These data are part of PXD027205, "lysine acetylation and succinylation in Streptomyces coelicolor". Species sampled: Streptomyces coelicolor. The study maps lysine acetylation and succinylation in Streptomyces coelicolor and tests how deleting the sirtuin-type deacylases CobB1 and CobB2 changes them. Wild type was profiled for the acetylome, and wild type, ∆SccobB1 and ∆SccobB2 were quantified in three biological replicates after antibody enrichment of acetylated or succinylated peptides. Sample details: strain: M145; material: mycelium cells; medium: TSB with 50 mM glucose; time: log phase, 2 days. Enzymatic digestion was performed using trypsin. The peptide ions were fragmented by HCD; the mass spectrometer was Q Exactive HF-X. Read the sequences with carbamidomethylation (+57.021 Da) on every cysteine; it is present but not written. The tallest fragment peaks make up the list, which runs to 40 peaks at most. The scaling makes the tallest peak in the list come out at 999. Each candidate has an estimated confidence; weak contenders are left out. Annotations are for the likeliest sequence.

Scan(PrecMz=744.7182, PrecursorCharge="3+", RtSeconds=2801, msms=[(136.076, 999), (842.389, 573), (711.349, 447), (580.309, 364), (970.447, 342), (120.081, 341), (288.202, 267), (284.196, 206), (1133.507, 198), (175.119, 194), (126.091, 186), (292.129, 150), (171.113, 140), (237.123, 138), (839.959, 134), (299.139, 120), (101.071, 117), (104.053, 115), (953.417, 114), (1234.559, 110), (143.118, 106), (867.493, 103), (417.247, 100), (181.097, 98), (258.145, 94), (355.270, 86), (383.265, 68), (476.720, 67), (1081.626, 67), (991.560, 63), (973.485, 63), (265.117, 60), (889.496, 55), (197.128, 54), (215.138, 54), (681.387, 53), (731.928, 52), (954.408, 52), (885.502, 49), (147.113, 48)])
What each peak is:
  175.119 y1 +R
  288.202 y2 +L
  417.247 y3 +E
  580.309 y4 +Y
  711.349 y5 +M
  842.389 y6 +M
  970.447 y7 +Q
  1133.507 y8 +Y
  1234.559 y9 +T
  171.113 b2 +IG
  284.196 b3 +L
  383.265 b4 +V
  885.502 b9
  953.417 y7-NH3
  476.720 y7-H2O 2+
  867.493 b9-H2O
  1081.626 b11-H2O
  143.118 a2
  355.270 a4
  197.128 int TL-H2O
  215.138 int TL
  237.123 int TY-CO
  258.145 int SK[Acetyl]
  265.117 int TY
  292.129 int YQ
  101.071 immonium Q
  104.053 immonium M
  126.091 immonium K(ac)-NH3
  136.076 immonium Y
What it could be:
1) IGLVSK[Acetyl]SGTLTYQMMYELR (99%)
Modified residues: acetylation on K6
Chemical formula: C99H162N24O30S2
Error: -0.1 ppm
Intensity explained: 84%
Bond coverage: 13 of 18
Protein match: Succinate--CoA ligase [ADP-forming] subunit alpha (sucD, Q9KY55)
Protein positions: 154-172
Protein's organism: Streptomyces coelicolor